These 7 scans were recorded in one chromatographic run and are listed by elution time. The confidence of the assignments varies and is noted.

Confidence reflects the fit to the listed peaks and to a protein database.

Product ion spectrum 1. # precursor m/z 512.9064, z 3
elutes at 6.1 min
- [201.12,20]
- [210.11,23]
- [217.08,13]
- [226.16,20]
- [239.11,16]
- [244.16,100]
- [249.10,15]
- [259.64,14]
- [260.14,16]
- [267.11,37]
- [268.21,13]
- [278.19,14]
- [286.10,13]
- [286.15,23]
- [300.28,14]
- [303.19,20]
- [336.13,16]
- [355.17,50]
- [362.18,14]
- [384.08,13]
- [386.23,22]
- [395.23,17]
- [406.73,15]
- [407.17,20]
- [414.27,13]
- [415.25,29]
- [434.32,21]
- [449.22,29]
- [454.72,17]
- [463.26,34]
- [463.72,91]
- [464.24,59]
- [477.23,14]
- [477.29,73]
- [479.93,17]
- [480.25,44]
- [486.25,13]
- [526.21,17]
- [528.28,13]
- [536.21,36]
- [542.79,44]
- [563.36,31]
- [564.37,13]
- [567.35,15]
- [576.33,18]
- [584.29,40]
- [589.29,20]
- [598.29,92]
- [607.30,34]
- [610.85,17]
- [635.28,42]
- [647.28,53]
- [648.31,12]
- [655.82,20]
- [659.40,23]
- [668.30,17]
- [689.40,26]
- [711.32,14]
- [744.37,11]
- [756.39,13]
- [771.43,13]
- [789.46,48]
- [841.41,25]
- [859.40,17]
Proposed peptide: RES(ph)PSEERLEPK (90%)
Fragment assignments: 226.16 y2-H2O, 244.16 y2, 286.15 b2, 355.17 b3-H3PO4, 386.23 y6(2+), 477.23 b8-H3PO4(2+), 480.25 p-H3PO4(3+), 526.21 b8(2+), 528.28 EERL internal, 542.79 y9(2+), 598.29 b10-H3PO4(2+), 647.28 b10(2+), 668.30 b6-H3PO4, 771.43 y6

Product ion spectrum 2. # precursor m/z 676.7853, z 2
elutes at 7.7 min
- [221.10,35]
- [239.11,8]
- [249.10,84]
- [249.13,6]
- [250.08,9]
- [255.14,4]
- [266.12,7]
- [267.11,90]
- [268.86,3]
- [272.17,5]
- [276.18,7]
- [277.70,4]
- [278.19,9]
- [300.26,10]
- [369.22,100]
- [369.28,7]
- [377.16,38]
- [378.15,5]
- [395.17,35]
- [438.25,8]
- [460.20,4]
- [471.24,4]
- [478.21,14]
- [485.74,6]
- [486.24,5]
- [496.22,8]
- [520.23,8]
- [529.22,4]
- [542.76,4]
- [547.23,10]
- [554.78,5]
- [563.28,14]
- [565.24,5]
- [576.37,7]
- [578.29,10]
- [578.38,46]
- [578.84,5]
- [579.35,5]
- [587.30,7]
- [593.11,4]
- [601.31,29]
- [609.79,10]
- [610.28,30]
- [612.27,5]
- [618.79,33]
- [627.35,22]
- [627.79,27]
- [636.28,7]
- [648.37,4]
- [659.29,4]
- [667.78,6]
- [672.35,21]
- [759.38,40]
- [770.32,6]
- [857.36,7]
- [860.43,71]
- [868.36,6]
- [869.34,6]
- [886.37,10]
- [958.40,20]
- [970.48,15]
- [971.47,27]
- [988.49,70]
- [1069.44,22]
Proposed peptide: EHQTSAYS(ph)PPR (99%)
Fragment assignments: 239.11 a2, 249.10 b2-H2O, 255.14 y2-NH3, 266.12 HQ internal, 267.11 b2, 272.17 y2, 369.22 y3, 377.16 b3-H2O, 395.17 b3, 438.25 y4-H3PO4, 478.21 b4-H2O, 496.22 b4, 563.28 y10-H3PO4(2+), 565.24 b5-H2O, 601.31 y5-H3PO4, 627.79 p-H3PO4(2+), 636.28 b6-H2O, 667.78 p-H2O(2+), 672.35 y6-H3PO4, 759.38 y7-H3PO4, 770.32 y6, 857.36 y7, 860.43 y8-H3PO4, 886.37 b8-H3PO4, 958.40 y8, 988.49 y9-H3PO4, 1069.44 y9-NH3

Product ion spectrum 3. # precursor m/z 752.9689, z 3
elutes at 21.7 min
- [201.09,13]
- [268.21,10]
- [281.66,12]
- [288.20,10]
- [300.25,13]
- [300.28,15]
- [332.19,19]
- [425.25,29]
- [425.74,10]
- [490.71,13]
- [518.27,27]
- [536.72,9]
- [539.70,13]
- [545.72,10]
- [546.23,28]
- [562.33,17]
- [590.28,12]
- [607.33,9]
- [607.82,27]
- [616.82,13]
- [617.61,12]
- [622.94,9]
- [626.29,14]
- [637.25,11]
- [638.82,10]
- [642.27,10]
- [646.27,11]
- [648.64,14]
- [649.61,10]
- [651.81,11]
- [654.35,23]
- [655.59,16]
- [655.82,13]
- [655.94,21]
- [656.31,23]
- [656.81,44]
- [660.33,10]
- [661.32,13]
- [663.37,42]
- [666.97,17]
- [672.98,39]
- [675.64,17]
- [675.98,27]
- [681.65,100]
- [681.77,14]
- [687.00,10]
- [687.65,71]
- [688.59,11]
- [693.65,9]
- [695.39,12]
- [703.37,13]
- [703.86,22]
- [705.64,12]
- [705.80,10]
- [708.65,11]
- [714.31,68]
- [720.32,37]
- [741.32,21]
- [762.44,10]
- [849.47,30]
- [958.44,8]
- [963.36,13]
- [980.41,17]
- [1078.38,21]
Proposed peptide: REEQT(ph)DTS(ph)DGESVTHHIR (55%) or REEQT(ph)DT(ph)SDGESVTHHIR (30%) or REEQTDT(ph)S(ph)DGESVTHHIR (5%)
Fragment assignments, assuming the first: 281.66 y4(2+), 288.20 y2, 332.19 y5(2+), 518.27 y9(2+), 562.33 y4, 626.29 b5-H3PO4, 663.37 y5, 720.32 p-H3PO4(3+), 741.32 b6-H3PO4, 762.44 y6, 849.47 y7

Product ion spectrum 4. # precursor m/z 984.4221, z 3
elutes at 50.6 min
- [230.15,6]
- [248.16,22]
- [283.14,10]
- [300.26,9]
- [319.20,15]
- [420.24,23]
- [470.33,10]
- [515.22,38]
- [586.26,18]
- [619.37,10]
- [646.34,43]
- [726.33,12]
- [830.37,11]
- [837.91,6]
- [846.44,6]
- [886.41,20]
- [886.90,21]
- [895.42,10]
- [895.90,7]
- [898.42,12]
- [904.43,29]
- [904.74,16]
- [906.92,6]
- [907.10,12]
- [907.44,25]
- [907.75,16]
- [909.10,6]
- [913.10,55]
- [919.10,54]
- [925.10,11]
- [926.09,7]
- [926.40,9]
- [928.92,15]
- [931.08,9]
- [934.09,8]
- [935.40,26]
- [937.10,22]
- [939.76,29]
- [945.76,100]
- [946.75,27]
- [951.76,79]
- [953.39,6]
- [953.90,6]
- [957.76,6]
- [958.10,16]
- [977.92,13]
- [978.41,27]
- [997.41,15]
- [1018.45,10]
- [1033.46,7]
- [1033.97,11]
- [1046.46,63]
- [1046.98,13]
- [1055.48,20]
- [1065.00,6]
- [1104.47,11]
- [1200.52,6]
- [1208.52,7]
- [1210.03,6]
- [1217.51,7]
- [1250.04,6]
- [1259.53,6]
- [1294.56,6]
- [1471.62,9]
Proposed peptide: RGEGDAPFSEPGTTS(ph)TQRPSS(ph)PETATK (45%) or RGEGDAPFSEPGTTST(ph)QRPSS(ph)PETATK (25%) or RGEGDAPFSEPGT(ph)TSTQRPSS(ph)PETATK (5%) or RGEGDAPFSEPGTT(ph)STQRPSS(ph)PETATK (5%) or anything else (20%)
Fragment assignments, assuming the first: 230.15 y2-H2O, 248.16 y2, 319.20 y3, 420.24 y4, 515.22 b5, 586.26 b6, 646.34 y6, 726.33 y13-H3PO4(2+), 830.37 b8, 904.43 y17-H3PO4(2+), 928.92 b18-H3PO4(2+), 951.76 p-H3PO4(3+), 953.39 y17(2+), 977.92 b18(2+), 978.41 p-H2O(3+), 997.41 y9, 1018.45 a10, 1046.46 b10, 1104.47 b21-H3PO4(2+), 1200.52 b12, 1210.03 y22-H2O(2+), 1217.51 b23-H3PO4(2+), 1471.62 b15-H3PO4

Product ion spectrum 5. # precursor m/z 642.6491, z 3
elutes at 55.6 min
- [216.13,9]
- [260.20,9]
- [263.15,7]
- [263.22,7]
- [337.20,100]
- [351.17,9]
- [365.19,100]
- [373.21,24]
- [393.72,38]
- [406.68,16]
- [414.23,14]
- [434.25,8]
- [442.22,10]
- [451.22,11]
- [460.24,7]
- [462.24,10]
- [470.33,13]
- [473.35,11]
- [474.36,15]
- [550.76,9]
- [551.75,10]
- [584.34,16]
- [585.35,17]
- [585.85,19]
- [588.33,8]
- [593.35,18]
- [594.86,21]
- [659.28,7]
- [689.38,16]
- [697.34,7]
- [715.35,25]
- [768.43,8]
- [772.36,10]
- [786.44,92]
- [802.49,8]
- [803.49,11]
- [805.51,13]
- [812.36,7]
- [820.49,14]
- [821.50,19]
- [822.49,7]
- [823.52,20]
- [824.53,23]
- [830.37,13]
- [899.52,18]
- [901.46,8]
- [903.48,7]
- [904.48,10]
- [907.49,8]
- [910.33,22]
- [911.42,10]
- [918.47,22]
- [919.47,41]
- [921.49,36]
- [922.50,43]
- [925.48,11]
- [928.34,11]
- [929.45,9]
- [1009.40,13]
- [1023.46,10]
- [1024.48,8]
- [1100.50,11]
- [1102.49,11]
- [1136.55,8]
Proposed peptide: T(ph)PLSQSM(ox)SVLPTSKPEK (70%) or TPLS(ph)QSM(ox)SVLPTSKPEK (10%) or TPLSQS(ph)M(ox)SVLPTSKPEK (5%)
Fragment assignments, assuming the first: 373.21 y3, 393.72 y7(2+), 414.23 PTSK internal, 588.33 y5, 689.38 y6, 768.43 y7-H2O, 786.44 y7, 830.37 b8-H3PO4, 899.52 y8, 910.33 b8-H2O, 928.34 b8, 1009.40 b9-H2O

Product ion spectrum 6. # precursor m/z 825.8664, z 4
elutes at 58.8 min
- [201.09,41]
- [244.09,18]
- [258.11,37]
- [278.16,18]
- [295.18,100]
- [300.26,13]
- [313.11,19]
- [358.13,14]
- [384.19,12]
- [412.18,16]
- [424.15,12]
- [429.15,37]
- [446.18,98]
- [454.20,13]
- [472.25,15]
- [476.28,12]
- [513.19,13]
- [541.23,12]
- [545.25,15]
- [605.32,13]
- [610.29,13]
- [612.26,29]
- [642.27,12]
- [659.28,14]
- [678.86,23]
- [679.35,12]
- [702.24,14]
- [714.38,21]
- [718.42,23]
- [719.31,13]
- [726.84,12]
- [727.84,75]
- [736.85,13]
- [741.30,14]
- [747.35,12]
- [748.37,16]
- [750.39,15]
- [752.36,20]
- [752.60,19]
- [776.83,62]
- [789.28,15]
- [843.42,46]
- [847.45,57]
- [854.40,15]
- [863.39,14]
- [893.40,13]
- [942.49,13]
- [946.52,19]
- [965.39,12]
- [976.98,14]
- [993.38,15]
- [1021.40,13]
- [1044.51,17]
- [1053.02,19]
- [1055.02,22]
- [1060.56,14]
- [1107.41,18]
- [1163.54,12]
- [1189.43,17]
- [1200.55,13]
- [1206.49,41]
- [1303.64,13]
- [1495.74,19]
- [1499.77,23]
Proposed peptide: AEGAS(ph)DVENNEGVTNHTPVNENVELEHSTK (85%) or anything else (15%)
Fragment assignments: 201.09 b2, 258.11 b3, 358.13 ENN internal, 454.20 TNHT internal, 472.25 y4, 513.19 b6-H3PO4, 612.26 b7-H3PO4, 714.38 y6, 741.30 b8-H3PO4, 748.37 y13(2+), 843.42 y7, 942.49 y8, 1044.51 y19-NH3(2+), 1053.02 y19(2+), 1495.74 y13

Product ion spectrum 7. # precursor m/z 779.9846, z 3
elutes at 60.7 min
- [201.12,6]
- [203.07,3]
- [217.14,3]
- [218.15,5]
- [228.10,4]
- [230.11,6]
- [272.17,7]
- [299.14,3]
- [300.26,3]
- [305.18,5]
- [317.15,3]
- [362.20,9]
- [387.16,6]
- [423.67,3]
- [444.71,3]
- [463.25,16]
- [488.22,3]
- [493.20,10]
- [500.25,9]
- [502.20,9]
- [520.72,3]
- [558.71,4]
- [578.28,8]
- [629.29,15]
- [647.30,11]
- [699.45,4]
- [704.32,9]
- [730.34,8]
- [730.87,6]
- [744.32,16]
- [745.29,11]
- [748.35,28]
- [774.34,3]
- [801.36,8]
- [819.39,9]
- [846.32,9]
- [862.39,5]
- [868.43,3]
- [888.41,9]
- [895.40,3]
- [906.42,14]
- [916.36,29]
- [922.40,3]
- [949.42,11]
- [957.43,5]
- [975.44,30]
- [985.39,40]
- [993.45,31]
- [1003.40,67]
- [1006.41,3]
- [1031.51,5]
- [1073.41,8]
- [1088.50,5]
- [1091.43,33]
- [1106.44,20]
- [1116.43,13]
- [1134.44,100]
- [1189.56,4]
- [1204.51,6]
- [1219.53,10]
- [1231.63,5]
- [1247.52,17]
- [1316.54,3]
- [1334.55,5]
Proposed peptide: RDDIEDGDSMISSATS(ph)DTGSAK (90%) or RDDIEDGDSMISSAT(ph)SDTGSAK (10%)
Fragment assignments, assuming the first: 201.12 y2-NH3, 203.07 DS internal, 218.15 y2, 305.18 y3, 317.15 TGSA internal, 362.20 y4, 387.16 b3, 423.67 y8(2+), 463.25 y5, 493.20 b9-H2O(2+), 500.25 b4, 502.20 b9(2+), 558.71 b10-H2O(2+), 578.28 y6, 629.29 b5, 647.30 y7-H3PO4, 744.32 b6, 748.35 y8-H3PO4, 819.39 y9-H3PO4, 846.32 y8, 906.42 y10-H3PO4, 916.36 b8, 985.39 b9-H2O, 993.45 y11-H3PO4, 1003.40 b9, 1073.41 y11-H2O, 1091.43 y11, 1106.44 a10, 1116.43 b10-H2O, 1134.44 b10, 1204.51 y12, 1219.53 a11, 1247.52 b11, 1316.54 b12-H2O, 1334.55 b12

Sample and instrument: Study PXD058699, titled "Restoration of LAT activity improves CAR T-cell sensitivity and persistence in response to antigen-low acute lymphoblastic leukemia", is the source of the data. Species of origin: Homo sapiens. Recorded for this sample: strain: Jurkat (CD22BBz CAR clone) co-incubated with NALM6; material: cells; time: 15 min co-incubation; extract: phosphopeptides (TiO2 and Fe-NTA enrichment); fraction: high pH fraction 5. Digestion was done with trypsin. Fragmentation by HCD; spectra measured on Q Exactive HF-X.